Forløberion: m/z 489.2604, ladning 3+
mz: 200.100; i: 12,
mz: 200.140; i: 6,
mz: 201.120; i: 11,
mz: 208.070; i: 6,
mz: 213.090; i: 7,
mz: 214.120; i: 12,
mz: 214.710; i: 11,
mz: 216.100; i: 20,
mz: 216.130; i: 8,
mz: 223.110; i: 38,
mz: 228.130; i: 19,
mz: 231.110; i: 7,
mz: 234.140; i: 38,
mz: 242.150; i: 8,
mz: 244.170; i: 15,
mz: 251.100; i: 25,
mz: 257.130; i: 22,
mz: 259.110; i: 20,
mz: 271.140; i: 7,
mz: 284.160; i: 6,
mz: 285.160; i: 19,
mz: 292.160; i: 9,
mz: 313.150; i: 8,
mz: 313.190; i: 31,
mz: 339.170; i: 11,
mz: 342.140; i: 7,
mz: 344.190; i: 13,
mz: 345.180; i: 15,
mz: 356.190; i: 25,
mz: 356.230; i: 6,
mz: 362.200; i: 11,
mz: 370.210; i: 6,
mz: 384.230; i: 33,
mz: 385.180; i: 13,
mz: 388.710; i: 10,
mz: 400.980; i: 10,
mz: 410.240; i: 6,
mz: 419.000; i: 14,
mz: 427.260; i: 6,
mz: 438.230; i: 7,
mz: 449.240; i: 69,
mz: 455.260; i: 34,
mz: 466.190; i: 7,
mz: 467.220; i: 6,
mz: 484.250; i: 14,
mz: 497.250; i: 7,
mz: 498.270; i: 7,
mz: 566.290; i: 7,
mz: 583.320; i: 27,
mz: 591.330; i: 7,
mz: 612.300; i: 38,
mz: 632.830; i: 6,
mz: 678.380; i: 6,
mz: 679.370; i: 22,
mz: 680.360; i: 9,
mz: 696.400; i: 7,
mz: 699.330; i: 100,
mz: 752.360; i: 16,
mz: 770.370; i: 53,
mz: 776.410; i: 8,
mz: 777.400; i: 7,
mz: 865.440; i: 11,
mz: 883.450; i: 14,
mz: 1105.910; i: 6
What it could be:
1. VVNAAQLASYSQSK (99%)
PTMs: none; Chemical formula: C63H104N18O22; Mass error: +1.4 ppm; Matched intensity: 60%; Bonds covered: 9 of 13; Species: Rattus norvegicus; Observed mass: 1464.759 Da; Specificity: one end was not made by the enzyme
Assignments: 699.330 (y6), 449.240 (y4), 770.370 (y7), 612.300 (y5), 455.260 (b5), 384.230 (b4), 313.190 (b3), 583.320 (b6), 356.190 (int(VNAA)), 679.370 (b7-NH3), 216.100 (int(SQ)), 752.360 (y7-H2O), 345.180 (y3-NH3), 883.450 (y8), 385.180 (int(NAAQ)), 344.190 (y3-H2O), 214.120 (int(VN)), 362.200 (y3), 865.440 (y8-H2O), 242.150 (int(QL)), 216.130 (y2-H2O), 438.230 (b5-NH3), 696.400 (b7), 497.250 (y9-H2O 2+), 271.140 (int(AAQ)), 466.190 (int(SYSQ)), 566.290 (b6-NH3), 356.230 (a4), 678.380 (b7-H2O)

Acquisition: Organism of origin: Rattus norvegicus. Primary rat hepatocyte proteins digested and analysed by LC-MS/MS on a Q Exactive HF-X to identify 3-OH-NBP-modified Cys, Lys and Ser sites. Proteolytic enzyme: trypsin. Acquisition instrument: Q Exactive HF-X.